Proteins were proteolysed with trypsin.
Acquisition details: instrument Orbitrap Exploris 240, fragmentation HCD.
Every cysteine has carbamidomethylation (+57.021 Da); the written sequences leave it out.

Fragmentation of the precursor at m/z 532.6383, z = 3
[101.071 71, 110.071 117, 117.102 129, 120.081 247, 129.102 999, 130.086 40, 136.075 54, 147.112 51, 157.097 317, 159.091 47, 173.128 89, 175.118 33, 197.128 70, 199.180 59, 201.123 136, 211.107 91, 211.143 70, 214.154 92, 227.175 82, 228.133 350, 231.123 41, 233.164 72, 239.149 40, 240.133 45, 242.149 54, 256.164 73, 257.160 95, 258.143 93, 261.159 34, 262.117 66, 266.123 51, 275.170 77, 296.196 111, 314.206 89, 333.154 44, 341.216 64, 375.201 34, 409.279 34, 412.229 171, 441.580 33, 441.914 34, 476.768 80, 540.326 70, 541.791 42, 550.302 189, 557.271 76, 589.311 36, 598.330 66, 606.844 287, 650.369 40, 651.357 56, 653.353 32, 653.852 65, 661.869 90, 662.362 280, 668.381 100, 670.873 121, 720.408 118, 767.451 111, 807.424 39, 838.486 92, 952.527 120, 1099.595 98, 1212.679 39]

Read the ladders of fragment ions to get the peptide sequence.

Precursor at m/z 532.6383 and 3+, hence neutral mass 1594.893 Da.

The y series is read from the C-terminus and starts from water plus a proton (19.018):
y1 147.112: +128.094 = K
y2 275.170: +128.058 = Q
y3 412.229: +137.059 = H
y4 540.326: +128.097 = K
y5 668.381: +128.055 = Q
y6 767.451: +99.070 = V
y7 838.486: +71.035 = A
y8 952.527: +114.041 = N
y9 1099.595: +147.068 = F
y10 1212.679: +113.084 = L/I
Remaining mass between the last y ion and MH+: 383.22 = a stretch that the mass alone does not identify

b ladder, starting at 1.007 for a proton, read from the N-terminus:
b? 157.097: +156.090 = a mass that would fit R, or G + V
b? 256.164: +99.067 = V

b 256.164 plus y 1212.679 differs from the neutral mass plus two protons by 128.06 = Q

Together the steps give [gap 156.090]VQLFNAVQKHQK, with each open stretch written as its mass. Each L may be isoleucine.

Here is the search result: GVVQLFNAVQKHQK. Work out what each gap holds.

156.090 = GV (calculated 156.090)
Calculated mass 1594.894 Da; observed 1594.893 Da.

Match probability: 0.99
Assigned peaks:
- a2, 129.102
- internal VQ, 228.133
- b2, 157.097
- y10++, 606.844
- y11-NH3++, 662.362
- Imm-F, 120.081
- y9++, 550.302
- y3, 412.229
- y11++, 670.873
- y8, 952.527
- y12++, 720.408
- Imm-H, 110.071
- y6, 767.451
- y5, 668.381
- y9, 1099.595
- y2-H2O, 257.160
- y2-NH3, 258.143
- internal QL-CO, 214.154
- y7, 838.486
- y8++, 476.768
- y2, 275.170
- b3, 256.164
- internal LF-CO, 233.164
- Imm-Q, 101.071
- y4, 540.326
- internal FN, 262.117
- y10-NH3++, 598.330
- internal VQL, 341.216
- y5-NH3, 651.357
- internal QL, 242.149
- internal HQ, 266.123
- y1, 147.112
- internal FNA, 333.154
- y9-NH3++, 541.791
- y1-NH3, 130.086
- y10, 1212.679
- internal LF, 261.159
- internal LFN, 375.201